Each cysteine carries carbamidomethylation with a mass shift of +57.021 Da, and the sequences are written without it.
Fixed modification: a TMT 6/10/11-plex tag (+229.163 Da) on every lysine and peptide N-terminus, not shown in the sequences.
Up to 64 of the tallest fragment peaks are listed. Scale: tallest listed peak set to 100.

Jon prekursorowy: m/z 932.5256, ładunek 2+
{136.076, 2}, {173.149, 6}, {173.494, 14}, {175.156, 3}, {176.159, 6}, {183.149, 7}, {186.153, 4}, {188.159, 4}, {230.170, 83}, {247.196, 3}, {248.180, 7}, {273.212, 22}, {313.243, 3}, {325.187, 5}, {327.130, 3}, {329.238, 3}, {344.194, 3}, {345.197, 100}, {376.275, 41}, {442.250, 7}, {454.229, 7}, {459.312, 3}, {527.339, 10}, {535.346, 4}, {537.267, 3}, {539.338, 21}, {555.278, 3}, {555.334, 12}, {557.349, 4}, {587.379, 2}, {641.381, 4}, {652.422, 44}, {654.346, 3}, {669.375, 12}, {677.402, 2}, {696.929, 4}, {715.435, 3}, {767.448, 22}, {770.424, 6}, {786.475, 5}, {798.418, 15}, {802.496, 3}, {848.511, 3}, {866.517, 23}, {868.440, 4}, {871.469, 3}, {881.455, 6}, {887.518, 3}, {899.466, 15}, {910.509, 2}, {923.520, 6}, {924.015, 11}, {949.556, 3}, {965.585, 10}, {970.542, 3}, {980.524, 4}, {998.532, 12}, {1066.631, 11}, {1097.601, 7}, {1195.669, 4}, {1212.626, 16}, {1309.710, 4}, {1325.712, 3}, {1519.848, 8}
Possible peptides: {"DPLNETVVDLYK": "firm, 99%"}
Chemical formula: C79[13C]8H140N16[15N]2O26; Calculated mass: 1863.0395 Da; Intensity explained: 81%; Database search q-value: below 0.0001; Measured neutral mass: 1863.037 Da
Marked peaks: b1 at 345.197, whole tag at 230.170, y3 at 652.422, y1 at 376.275, y5 at 866.517, y4 at 767.448, y2 at 539.338, b9 at 1212.626, b5 at 798.418, b6 at 899.466, b4 at 669.375, b3 at 555.334, b7 at 998.532, precursor-17(2+) at 924.015, y7 at 1066.631, y6 at 965.585, a3 at 527.339, y11 at 1519.848, b2 at 442.250, internal PLNE at 454.229, b8 at 1097.601, a5 at 770.424, precursor-18(2+) at 923.520, b6-18 at 881.455, internal PLN at 325.187, a4 at 641.381, y9 at 1309.710, y8 at 1195.669, b7-18 at 980.524, y5-18 at 848.511, b10 at 1325.712, internal PLNET at 555.278, a7 at 970.542, a6 at 871.469, internal PLNETV at 654.346, imm(Y) at 136.076

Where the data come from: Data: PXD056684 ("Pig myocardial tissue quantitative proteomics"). The sample derives from Sus scrofa domesticus. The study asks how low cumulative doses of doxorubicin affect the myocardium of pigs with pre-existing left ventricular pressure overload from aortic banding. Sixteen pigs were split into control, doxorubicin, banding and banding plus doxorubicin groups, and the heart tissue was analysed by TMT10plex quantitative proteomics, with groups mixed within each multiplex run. Experimental condition: strain: Large White; material: myocardial tissue. The peptides come from proteins digested with trypsin. Spectra from Orbitrap Fusion, fragmentation method HCD.